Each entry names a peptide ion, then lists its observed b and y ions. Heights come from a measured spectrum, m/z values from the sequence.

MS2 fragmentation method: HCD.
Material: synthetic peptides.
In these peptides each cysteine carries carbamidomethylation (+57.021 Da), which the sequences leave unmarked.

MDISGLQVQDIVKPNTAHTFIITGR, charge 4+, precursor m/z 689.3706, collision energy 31
175.119|98 = y1
247.075|100 = b2
333.188|32 = y3
339.194|10 = y9+++
353.716|7 = y6++
360.159|19 = b3
443.242|16 = y12+++
446.272|3 = y4
447.191|5 = b4
504.212|11 = b5
558.812|5 = y10++
664.359|26 = y12++
683.686|16 = b19+++
706.425|25 = y6
714.382|7 = b13++
728.407|28 = y13++
762.908|17 = b14++
770.097|16 = y21+++
777.941|42 = y14++
799.108|55 = y22+++
807.472|24 = y7
870.453|2 = b16++
891.997|10 = y16++
944.531|19 = y8
956.026|44 = y17++
972.482|4 = b9
1005.560|8 = y18++
1015.568|6 = y9
1069.589|18 = y19++
1198.158|5 = y22++
1230.659|3 = y11
1327.712|6 = y12

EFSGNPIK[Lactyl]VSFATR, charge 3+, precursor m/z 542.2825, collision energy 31
175.119|100 = y1
247.640|1 = y4++
276.167|4 = y2
277.118|5 = b2
340.690|2 = y6++
347.204|16 = y3
364.150|3 = b3
440.748|1 = y7++
497.290|4 = y8++
535.215|27 = b5
545.816|22 = y9++
581.304|67 = y5
632.267|4 = b6
675.340|4 = b12++
680.373|51 = y6
745.352|8 = b7
748.399|1 = y13++
880.489|48 = y7
945.468|4 = b8
993.573|2 = y8
1090.625|1 = y9
1131.568|1 = b10

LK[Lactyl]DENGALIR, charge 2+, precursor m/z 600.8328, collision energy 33
175.119|8 = y1
288.203|4 = y2
314.207|13 = b2
401.287|4 = y3
429.234|6 = b3
457.235|1 = b8++
472.324|3 = y4
529.346|10 = y5
544.291|6 = y9++
558.277|1 = b4
643.389|15 = y6
672.320|1 = b5
729.341|1 = b6
772.431|23 = y7
800.378|1 = b7
887.458|100 = y8
913.463|1 = b8
1087.574|15 = y9

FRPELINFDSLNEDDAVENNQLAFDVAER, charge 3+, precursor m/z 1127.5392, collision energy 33
175.119|65 = y1
304.162|12 = y2
304.177|19 = b2
375.199|38 = y3
474.267|69 = y4
530.272|18 = b4
589.294|39 = y5
643.356|19 = b5
736.362|60 = y6
756.440|45 = b6
788.392|7 = y14++
788.394|7 = b13++
807.400|100 = y7
870.483|33 = b7
920.484|53 = y8
1017.552|13 = b8
1048.542|31 = y9
1132.579|48 = b9
1162.585|33 = y10
1219.611|19 = b10
1276.628|47 = y11
1332.695|20 = b11
1405.671|78 = y12
1446.738|19 = b12
1504.739|13 = y13
1575.776|16 = y14
1575.780|16 = b13
1690.803|8 = y15
1690.807|8 = b14
1805.830|18 = y16
1805.834|18 = b15

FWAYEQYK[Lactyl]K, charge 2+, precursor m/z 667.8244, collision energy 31
147.113|53 = y1
334.155|100 = b2
347.229|64 = y2
405.192|25 = b3
465.732|4 = y6++
510.292|30 = y3
594.772|3 = b8++
638.351|15 = y4
767.393|28 = y5
930.457|23 = y6
1001.494|72 = y7
1187.573|1 = y8

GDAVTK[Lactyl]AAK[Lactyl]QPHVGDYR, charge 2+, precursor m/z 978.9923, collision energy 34
175.119|20 = y1
244.093|43 = b3
338.182|100 = y2
343.161|9 = b4
444.209|13 = b5
453.209|7 = y3
510.231|26 = y4
609.299|13 = y5
644.325|10 = b6
715.362|8 = b7
786.399|8 = b8
843.411|81 = y7
971.469|18 = y8
986.515|8 = b9
1171.585|19 = y9
1242.623|36 = y10
1313.660|23 = y11

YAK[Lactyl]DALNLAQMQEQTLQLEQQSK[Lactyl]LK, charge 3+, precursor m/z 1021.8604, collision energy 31
147.113|39 = y1
260.197|28 = y2
435.224|30 = b3
460.313|21 = y3
466.756|3 = y7++
481.253|8 = b8++
516.772|4 = b9++
547.345|45 = y4
550.251|21 = b4
580.801|1 = b10++
587.327|10 = y9++
621.288|26 = b5
646.321|10 = b11++
675.404|47 = y5
694.393|2 = y11++
734.372|37 = b6
758.422|7 = y12++
774.872|5 = b13++
803.462|46 = y6
848.415|29 = b7
889.425|5 = b15++
932.505|100 = y7
952.493|1 = y15++
961.499|38 = b8
1016.523|25 = y16++
1032.536|22 = b9
1045.589|60 = y8
1108.583|1 = y18++
1160.595|16 = b10
1165.605|2 = y19++
1173.647|67 = y9
1286.731|24 = y10
1291.635|7 = b11
1387.779|34 = y11
1419.694|2 = b12
1515.838|6 = y12
1548.736|2 = b13
1644.880|7 = y13
1676.795|1 = b14
1772.939|3 = y14
1777.843|1 = b15
1903.979|6 = y15

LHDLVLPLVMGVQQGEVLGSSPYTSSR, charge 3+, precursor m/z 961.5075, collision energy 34
175.119|10 = y1
240.134|2 = b4++
251.150|13 = b2
262.151|4 = y2
349.183|5 = y3
355.677|2 = y6++
366.177|18 = b3
394.737|8 = b7++
450.231|6 = y4
451.279|3 = b8++
479.261|17 = b4
500.813|3 = b9++
578.330|45 = b5
594.844|4 = b11++
613.294|4 = y5
644.378|1 = b12++
691.414|56 = b6
710.347|34 = y6
788.466|5 = b7
797.379|20 = y7
798.387|9 = y15++
800.948|2 = b15++
865.469|1 = b16++
884.411|24 = y8
901.551|21 = b8
941.432|100 = y9
1000.619|17 = b9
1054.516|67 = y10
1096.554|1 = y21++
1131.659|8 = b10
1153.585|26 = y11
1188.681|12 = b11
1282.627|9 = y12
1287.749|8 = b12
1339.649|31 = y13
1415.808|4 = b13
1467.707|12 = y14
1595.766|8 = y15
1751.856|4 = y17

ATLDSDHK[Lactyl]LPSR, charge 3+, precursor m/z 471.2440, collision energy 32
173.092|1 = b2
175.119|7 = y1
262.151|1 = y2
336.706|1 = y5++
359.204|2 = y3
405.235|1 = y6++
462.749|5 = y7++
472.288|100 = y4
506.265|2 = y8++
563.778|2 = y9++
620.320|2 = y10++
670.844|1 = y11++
672.404|1 = y5
809.463|1 = y6
1011.522|1 = y8

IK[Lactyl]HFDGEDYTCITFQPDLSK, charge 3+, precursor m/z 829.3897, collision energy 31
147.113|15 = y1
234.145|24 = y2
314.207|3 = b2
347.229|13 = y3
451.266|12 = b3
462.256|8 = y4
507.730|9 = b8++
559.309|100 = y5
589.262|10 = b9++
598.335|3 = b4
604.803|10 = y10++
639.786|11 = b10++
687.367|14 = y6
713.362|7 = b5
736.858|9 = y12++
770.383|9 = b6
834.436|14 = y7
899.426|7 = b7
935.483|57 = y8
1012.957|2 = b16++
1014.453|34 = b8
1048.567|23 = y9
1170.528|1 = b19++
1177.516|3 = b9
1278.564|12 = b10